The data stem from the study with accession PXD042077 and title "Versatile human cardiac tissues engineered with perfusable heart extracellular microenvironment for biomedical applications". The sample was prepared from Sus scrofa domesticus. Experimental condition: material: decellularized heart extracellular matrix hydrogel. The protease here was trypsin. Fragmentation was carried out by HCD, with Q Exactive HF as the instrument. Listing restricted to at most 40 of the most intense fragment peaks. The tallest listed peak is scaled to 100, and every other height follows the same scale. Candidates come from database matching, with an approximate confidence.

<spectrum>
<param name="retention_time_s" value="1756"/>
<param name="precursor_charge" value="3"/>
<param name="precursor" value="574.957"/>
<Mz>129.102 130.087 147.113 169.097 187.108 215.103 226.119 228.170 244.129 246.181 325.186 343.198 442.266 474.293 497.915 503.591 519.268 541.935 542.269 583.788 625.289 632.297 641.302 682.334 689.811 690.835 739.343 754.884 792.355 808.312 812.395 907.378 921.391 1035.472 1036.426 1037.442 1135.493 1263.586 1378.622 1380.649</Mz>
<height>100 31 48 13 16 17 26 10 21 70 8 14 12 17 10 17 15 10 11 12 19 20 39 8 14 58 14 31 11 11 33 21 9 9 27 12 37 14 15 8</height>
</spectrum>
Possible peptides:
* VDKVDEERYDVEVK (near certain, 99%)
Formula: C74H119N19O28
Calculated mass: 1721.8472 Da
Bonds covered: 9 of 13
Neutral mass: 1721.849 Da
Ions assigned: 129.102 y1-H2O | 246.181 y2 | 690.835 y11 2+ | 147.113 y1 | 641.302 y10 2+ | 812.395 y13 2+ | 130.087 y1-NH3 | 754.884 y12 2+ | 244.129 internal DK | 632.297 y10-H2O 2+ | 625.289 b10 2+ | 503.591 y12 3+ | 215.103 b2 | 474.293 y4 | 187.108 a2 | 519.268 y8 2+ | 1263.586 y10-H2O | 343.198 b3 | 739.343 b12 2+ | 442.266 b4 | 583.788 y9 2+ | 542.269 y13 3+ isotope | 228.170 y2-H2O | 541.935 y13 3+ | 325.186 b3-H2O